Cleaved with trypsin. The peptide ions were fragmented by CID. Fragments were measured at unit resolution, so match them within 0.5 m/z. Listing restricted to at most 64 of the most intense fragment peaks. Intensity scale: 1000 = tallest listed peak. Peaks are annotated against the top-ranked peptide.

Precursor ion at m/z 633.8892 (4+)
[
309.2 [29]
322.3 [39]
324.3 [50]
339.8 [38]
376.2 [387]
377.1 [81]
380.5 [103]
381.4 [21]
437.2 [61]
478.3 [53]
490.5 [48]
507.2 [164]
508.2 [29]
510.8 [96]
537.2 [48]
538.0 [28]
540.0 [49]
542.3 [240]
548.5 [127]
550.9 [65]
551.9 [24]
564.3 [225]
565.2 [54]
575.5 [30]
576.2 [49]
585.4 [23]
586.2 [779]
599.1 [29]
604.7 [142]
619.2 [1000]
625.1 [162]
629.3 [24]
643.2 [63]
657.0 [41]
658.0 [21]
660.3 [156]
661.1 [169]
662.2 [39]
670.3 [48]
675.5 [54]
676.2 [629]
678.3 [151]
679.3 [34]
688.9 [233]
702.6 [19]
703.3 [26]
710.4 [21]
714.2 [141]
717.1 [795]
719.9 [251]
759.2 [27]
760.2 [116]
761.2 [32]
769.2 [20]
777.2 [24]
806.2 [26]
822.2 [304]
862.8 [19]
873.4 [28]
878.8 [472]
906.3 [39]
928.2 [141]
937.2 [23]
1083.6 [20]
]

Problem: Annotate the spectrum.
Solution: y1+ (376.2) | y1+ 13C (377.1) | y2+ (507.2) | y2+ 13C (508.2) | y3+ (564.3) | y3+ 13C (565.2) | b10++ or y4-H2O+ (660.3) | y4+ (678.3) | y4+ 13C (679.3) | b11++ (717.1) | y5-NH3+ (760.2) | y5-NH3+ 13C (761.2) | b13++ (822.2) | y6-NH3+ (873.4) | b14++ (878.8) | b15++ (928.2)

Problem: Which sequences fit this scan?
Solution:
1) (+229.16)-EVLASHLVQLIPILVNGMK(+229.16) - high

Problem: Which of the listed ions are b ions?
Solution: b11, b13, b14 and b15.

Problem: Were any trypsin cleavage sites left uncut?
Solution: None were missed.

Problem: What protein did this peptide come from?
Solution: Transportin-2 (Tnpo2, Q99LG2), residues 289 to 307.